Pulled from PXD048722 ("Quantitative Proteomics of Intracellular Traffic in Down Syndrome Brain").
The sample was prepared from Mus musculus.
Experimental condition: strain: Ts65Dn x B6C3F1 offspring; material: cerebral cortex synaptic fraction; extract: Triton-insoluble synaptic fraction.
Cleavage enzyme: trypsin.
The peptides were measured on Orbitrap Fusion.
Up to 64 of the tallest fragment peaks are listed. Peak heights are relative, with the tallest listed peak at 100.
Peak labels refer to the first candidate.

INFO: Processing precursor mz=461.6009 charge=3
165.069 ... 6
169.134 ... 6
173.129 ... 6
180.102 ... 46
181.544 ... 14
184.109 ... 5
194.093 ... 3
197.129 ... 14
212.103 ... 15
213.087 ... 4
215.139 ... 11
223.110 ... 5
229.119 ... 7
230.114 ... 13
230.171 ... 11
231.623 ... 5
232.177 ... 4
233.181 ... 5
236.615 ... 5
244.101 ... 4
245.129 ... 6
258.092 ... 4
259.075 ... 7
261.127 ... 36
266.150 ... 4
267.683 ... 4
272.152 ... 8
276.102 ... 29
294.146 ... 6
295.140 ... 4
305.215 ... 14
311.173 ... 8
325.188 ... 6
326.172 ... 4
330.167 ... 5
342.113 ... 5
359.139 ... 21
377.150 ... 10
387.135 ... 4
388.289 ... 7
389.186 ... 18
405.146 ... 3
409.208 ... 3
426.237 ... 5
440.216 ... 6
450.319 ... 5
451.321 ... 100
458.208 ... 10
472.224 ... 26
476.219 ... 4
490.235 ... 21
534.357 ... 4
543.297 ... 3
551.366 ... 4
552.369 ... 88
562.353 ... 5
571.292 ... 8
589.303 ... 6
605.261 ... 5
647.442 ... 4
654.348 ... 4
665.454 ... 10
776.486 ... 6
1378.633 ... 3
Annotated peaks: b2-CH4SO at 197.129; int(QT-H2O) at 212.103; int(IT) at 215.139; int(VE) at 229.119; int(QT) at 230.114; b2 at 261.127; y2-H2O++ at 267.683; int(M[Oxidation]Q) at 276.102; intact tag at 305.215; b3-CH4SO at 325.188; int(TVE) at 330.167; int(M[Oxidation]QT-H2O) at 359.139; int(M[Oxidation]QT) at 377.150; b3 at 389.186; b4-CH4SO at 426.237; y1 at 451.321; b4-H2O at 472.224; int(M[Oxidation]QTV) at 476.219; b4 at 490.235; y2-H2O at 534.357; y2 at 552.369; b5-H2O at 571.292; b5 at 589.303; y3-H2O at 647.442; b6-CH4SO at 654.348; y3 at 665.454; y4-H2O at 776.486
Hits:
1) IM[Oxidation]QTVEITK[TMTpro] (99%)
Mods: oxidation on M2 and a TMTpro tag on K9; Elemental formula: C54[13C]7H108N12[15N]2O19S; Monoisotopic mass: 1381.7811 Da; Mass error: -0.2 ppm; Intensity explained: 67%; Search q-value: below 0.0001; Taxon: Mus musculus; Measured neutral mass: 1381.781 Da; Order taken from the database: I1-M2